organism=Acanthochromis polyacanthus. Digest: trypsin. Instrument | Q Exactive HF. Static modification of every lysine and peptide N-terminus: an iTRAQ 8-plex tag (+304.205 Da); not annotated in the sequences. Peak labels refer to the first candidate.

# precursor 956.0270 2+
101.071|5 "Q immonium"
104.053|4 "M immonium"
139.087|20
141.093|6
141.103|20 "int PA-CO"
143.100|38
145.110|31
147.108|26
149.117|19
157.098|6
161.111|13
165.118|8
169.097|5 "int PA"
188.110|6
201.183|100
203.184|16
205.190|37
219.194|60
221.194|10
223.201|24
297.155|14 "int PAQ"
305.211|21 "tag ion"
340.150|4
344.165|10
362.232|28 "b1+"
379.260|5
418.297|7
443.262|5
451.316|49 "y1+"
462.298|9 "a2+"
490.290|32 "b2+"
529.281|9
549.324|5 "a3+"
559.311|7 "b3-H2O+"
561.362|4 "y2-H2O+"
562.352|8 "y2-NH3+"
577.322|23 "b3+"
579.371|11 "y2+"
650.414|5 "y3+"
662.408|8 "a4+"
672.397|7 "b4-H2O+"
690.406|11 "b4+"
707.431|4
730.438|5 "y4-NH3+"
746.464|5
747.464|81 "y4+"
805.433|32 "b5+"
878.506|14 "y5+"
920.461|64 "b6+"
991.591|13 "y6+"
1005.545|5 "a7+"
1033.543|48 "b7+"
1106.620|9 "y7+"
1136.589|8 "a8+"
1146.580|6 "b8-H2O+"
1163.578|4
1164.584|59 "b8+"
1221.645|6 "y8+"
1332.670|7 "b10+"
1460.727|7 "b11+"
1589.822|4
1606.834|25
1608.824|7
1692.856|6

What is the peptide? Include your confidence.
GQSIDDLMPAQK
How sure: 0.99

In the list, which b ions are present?
b1, b2, b3, b4, b5, b6, b7, b8, b10 and b11.

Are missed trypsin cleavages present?
None present.

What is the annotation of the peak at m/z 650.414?
The ion y3+ accounts for m/z 650.414: the last 3 residues (AQK), charge 1+.

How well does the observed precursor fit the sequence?
Using the theoretical m/z of 956.0269, one obtains an error of +0.1 ppm.